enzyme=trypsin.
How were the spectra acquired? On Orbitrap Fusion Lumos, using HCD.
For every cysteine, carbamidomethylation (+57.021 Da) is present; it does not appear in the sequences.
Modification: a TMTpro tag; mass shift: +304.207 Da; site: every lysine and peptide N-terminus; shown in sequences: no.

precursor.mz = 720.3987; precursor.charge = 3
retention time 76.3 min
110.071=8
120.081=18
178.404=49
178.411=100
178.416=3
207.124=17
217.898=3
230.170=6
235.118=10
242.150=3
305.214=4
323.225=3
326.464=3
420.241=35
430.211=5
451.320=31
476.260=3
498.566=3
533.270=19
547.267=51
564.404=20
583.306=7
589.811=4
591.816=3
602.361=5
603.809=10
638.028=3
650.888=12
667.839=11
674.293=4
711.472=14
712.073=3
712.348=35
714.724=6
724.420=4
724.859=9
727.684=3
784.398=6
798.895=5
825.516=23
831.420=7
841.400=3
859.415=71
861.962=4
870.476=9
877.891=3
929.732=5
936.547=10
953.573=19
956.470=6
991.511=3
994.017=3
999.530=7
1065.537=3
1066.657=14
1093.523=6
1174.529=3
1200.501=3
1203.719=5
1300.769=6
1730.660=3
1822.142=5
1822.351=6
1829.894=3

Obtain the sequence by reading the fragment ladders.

The precursor is at m/z 720.3987, its charge is 3+, and its neutral mass is 2158.174 Da.

Reading the y ions from the C-terminus, with water plus a proton (19.018) as the start:
y1 451.320: +432.302 = K(+304.21)
y2 564.404: +113.084 = L/I
y3 711.472: +147.068 = F
y4 825.516: +114.044 = N
y5 953.573: +128.057 = Q
y6 1066.657: +113.084 = L/I
y7 1203.719: +137.062 = H
y8 1300.769: +97.050 = P
From: last y ion; to: whole peptide (MH+); difference: 858.41 = a gap of unknown composition

Starting from a proton (1.007), the b series reads from the N-terminus:
b1 420.241: +419.234 = a gap consistent with D, after taking off the terminal +304.21
b2 583.306: +163.065 = Y
b3 712.348: +129.042 = E
b4 859.415: +147.067 = F
b5 956.470: +97.055 = P
b6 1093.523: +137.053 = H

That gives <gap 419.234>YEFPHLQNFLK; these steps do not settle the rest. L is written for L/I.

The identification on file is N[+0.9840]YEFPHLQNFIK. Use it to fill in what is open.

[+304.2071]-N[+0.9840] weighs 419.234, for the gap of 419.234.
The peptide's calculated mass is 2158.171 Da.

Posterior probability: 99%
Peak labels: y1 +K 451.320, y2 +I 564.404, y3 +F 711.472, y4 +N 825.516, y5 +Q 953.573, y6 +L 1066.657, y7 +H 1203.719, y7^2+ 602.361, y8 +P 1300.769, y8^2+ 650.888, y9^2+ +F 724.420, y11^2+ +YE 870.476, b1 +N[+0.9840] 420.241, b2 +Y 583.306, b3 +E 712.348, b4 +F 859.415, b5 +P 956.470, b6 +H 1093.523, b6^2+ 547.267, b7^2+ +L 603.809, b8^2+ +Q 667.839, b9^2+ +N 724.859, y5-17 936.547, y11-17^2+ 861.962, b4-18 841.400, a4 831.420, a6 1065.537, prec-17^3+ 714.724, internal-PH-28 207.124, internal-PH 235.118, internal-LQ 242.150, internal-PHLQ 476.260, imm. H 110.071, imm. F 120.081, cleaved tag 305.214